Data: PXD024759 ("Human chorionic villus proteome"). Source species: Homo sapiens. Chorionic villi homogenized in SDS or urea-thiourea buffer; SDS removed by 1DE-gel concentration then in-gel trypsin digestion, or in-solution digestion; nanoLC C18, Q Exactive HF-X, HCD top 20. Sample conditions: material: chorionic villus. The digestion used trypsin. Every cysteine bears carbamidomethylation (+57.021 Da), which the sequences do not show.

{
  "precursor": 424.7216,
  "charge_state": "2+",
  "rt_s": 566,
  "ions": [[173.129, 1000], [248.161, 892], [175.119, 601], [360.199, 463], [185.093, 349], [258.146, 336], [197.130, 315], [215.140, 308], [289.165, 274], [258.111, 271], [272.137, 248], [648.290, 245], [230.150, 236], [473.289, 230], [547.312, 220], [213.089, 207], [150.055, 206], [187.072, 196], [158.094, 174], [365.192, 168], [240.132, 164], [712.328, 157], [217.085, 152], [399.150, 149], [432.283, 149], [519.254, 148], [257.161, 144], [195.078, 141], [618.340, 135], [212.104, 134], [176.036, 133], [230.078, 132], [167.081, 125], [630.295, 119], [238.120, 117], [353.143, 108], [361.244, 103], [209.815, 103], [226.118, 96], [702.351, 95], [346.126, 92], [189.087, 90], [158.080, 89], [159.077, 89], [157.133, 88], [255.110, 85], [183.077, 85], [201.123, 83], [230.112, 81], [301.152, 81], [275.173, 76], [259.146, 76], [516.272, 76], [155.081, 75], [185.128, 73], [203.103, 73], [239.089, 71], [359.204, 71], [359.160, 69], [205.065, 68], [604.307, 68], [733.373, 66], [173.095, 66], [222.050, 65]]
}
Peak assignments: a2 (203.10) | b2-H2O (213.09) | y2-H2O (230.15) | y2 (248.16) | int ADA (258.11) | y7++ (360.20) | y3 (361.24) | b4-H2O (399.15) | y4 (432.28) | y5 (547.31) | y6 (618.34)
Top candidate: ETADAITK
Chance of being right: 99%
Molecular formula: C35H61N9O15; Monoisotopic mass: 847.4287 Da; Precursor mass error: -0.1 ppm; Share of listed intensity explained: 25%; Protein: Receptor expression-enhancing protein 5 (REEP5, Q00765); Residues: 165-172; Species: Homo sapiens; Neutral mass: 847.429 Da; Residues the ladder does not order: T7-K8